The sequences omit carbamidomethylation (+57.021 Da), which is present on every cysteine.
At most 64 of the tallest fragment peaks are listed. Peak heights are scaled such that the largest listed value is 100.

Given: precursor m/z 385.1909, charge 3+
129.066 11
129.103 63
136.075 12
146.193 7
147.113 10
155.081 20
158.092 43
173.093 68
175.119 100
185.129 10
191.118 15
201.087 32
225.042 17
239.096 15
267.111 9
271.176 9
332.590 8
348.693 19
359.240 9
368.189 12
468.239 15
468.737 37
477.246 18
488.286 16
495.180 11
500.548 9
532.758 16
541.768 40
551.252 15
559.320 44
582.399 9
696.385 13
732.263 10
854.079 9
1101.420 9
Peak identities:
y1 +R	175.12
y3 +AL	359.24
y4 +E	488.29
y5 +A	559.32
y6 +H	696.39
y6(2+)	348.69
y8(2+) +QE	477.25
y9(2+) +E	541.77
b2 +AE	201.09
y1-NH3	158.09
y2-NH3	271.18
y8-H2O(2+)	468.24
y9-H2O(2+)	532.76
a2	173.09
int(AL)	185.13
int(EH)	267.11
Best match: AEQEHAEALR [0.99]
Modifications: none | Molecular formula: C47H76N16O18 | Theoretical neutral mass: 1152.5523 Da | Bonds covered: 7 of 9 | Neutral mass: 1152.551 Da | Residues whose order the peaks leave open: Q3-E4, A8-L9

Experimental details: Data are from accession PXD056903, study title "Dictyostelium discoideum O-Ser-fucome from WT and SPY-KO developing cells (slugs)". Biological source: Dictyostelium discoideum. enzyme=trypsin. The instrument in this experiment was Q Exactive Plus; ions were fragmented by HCD.